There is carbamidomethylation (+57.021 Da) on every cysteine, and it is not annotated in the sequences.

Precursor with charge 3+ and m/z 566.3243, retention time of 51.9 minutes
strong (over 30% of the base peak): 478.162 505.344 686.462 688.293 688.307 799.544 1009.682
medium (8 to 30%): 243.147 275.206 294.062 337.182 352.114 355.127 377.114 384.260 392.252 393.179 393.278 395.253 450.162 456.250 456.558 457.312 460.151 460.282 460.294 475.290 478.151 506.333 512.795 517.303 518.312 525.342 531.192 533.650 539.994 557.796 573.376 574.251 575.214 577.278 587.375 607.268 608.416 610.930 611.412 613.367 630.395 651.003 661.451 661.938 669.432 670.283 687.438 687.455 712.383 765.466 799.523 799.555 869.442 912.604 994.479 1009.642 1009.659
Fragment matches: 243.147 [NK internal] | 275.206 [y2] | 377.114 [b3] | 460.151 [b4-H2O] | 478.162 [b4] | 505.344 [y9++] | 573.376 [y5] | 575.214 [b5] | 669.432 [y6-NH3] | 670.283 [b6-H2O] | 686.462 [y6] | 688.293 [b6] | 799.544 [y7] | 1009.682 [y9]
Candidates:
1. NM(+15.99)DTPIPIILLANKK - near certain, 99%
Elemental formula: C76H133N19O22S
Calculated mass: 1695.9593 Da
Precursor mass error: -4.9 ppm
Share of listed intensity explained: 41%
Bond coverage: 8 of 14
Source protein: GTP-binding protein (NEF87_004402, A0ABY6HZ16)
Position in protein: 113-127
Protein's organism: Candidatus Lokiarchaeum
Observed mass: 1695.951 Da

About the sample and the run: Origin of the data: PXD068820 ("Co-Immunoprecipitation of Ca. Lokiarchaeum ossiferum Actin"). Material from Candidatus Lokiarchaeum ossiferum was analysed. Sample conditions: material: formaldehyde-crosslinked cell lysate; treatment: IgG beads (control); extract: immunoprecipitation, on-bead digest. Peptides were generated by digestion with trypsin. Spectrometer: timsTOF HT.